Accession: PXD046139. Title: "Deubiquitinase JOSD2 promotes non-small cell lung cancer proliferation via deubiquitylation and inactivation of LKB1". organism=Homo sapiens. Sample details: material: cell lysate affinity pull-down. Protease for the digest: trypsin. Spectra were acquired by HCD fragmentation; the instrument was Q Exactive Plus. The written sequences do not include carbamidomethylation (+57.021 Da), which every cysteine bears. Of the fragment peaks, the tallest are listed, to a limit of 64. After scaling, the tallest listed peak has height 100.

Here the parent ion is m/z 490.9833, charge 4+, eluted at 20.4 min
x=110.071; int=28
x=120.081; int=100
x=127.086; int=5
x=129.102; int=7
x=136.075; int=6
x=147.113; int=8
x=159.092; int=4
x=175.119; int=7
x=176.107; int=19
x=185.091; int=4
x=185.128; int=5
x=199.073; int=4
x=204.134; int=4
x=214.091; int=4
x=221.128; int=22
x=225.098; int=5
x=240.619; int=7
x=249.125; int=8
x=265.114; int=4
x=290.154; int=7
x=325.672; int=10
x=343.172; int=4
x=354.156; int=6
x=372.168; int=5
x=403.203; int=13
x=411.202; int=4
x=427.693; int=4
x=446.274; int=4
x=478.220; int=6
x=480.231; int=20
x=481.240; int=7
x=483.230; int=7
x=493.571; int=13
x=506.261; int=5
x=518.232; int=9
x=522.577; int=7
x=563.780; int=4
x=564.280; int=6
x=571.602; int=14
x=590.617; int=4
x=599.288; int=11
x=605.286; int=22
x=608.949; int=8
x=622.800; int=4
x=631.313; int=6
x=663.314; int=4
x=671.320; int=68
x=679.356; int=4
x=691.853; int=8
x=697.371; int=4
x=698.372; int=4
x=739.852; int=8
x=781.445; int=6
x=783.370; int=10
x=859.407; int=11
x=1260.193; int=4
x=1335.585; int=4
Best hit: FTFSHPNRDPMIDNNR
Confidence: almost certain
Not ruled out: none found
Modifications: none
Precursor mass error: +1.6 ppm
Bond coverage: 11 of 15
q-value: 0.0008
From protein: Protein arginine N-methyltransferase 5 (PRMT5, O14744)
Protein's organism: Homo sapiens
Observed mass: 1959.904 Da
Specificity: one end was not made by the enzyme
Fragment assignments:
y1: 175.12
y3: 403.20
y4: 518.23
y5: 631.31
y7: 859.41
y10^2: 622.80
y11^2: 671.32
y12^2: 739.85
y12^3: 493.57
y13^2: 783.37
y13^3: 522.58
y14^3: 571.60
y15^3: 605.29
b2: 249.13
b4: 483.23
a2: 221.13
int(SH): 225.10
int(FSH-18): 354.16
int(FSH): 372.17
imm(H): 110.07
imm(F): 120.08